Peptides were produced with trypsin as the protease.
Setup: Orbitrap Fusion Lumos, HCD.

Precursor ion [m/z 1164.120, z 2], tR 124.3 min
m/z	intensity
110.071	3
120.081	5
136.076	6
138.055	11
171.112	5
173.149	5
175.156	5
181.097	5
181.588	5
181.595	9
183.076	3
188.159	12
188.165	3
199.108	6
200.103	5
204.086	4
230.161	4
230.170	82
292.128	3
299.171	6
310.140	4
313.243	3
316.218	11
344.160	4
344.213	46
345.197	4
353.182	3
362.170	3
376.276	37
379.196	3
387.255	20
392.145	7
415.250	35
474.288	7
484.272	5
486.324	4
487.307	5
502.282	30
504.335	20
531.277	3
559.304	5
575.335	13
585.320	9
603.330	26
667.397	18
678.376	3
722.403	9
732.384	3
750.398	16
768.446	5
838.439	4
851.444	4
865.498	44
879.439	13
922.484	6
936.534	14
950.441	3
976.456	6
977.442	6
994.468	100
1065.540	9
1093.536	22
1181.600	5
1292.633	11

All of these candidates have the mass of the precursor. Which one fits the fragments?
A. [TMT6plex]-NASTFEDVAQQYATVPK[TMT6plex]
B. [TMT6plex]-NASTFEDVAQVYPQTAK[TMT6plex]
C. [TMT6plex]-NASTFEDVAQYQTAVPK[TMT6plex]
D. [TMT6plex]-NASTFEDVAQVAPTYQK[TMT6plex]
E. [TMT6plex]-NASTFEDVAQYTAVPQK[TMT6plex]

It's D: [TMT6plex]-NASTFEDVAQVAPTYQK[TMT6plex]. The b and y ions that match come to 11 for A, 12 for B, 11 for C, 15 for D and 12 for E.

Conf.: near certain
Explained peaks: 120.081 is immonium F, 136.076 is immonium Y, 171.112 is int VA, 181.097 is int PT-H2O, 199.108 is int PT, 200.103 is int AQ, 230.170 is cleaved tag, 292.128 is int YQ, 299.171 is int VAQ, 316.218 is a1+, 344.160 is int PTY-H2O, 344.213 is b1+, 362.170 is int PTY, 376.276 is y1+, 387.255 is a2+, 392.145 is int FED, 415.250 is b2+, 474.288 is a3+, 484.272 is b3-H2O+, 486.324 is y2-H2O+, 487.307 is y2-NH3+, 502.282 is b3+, 504.335 is y2+, 575.335 is a4+, 585.320 is b4-H2O+, 603.330 is b4+, 667.397 is y3+, 722.403 is a5+, 732.384 is b5-H2O+, 750.398 is b5+, 768.446 is y4+, 851.444 is a6+, 865.498 is y5+, 879.439 is b6+, 936.534 is y6+, 976.456 is b7-H2O+, 977.442 is b7-NH3+, 994.468 is b7+, 1065.540 is a8+, 1093.536 is b8+, 1292.633 is b10+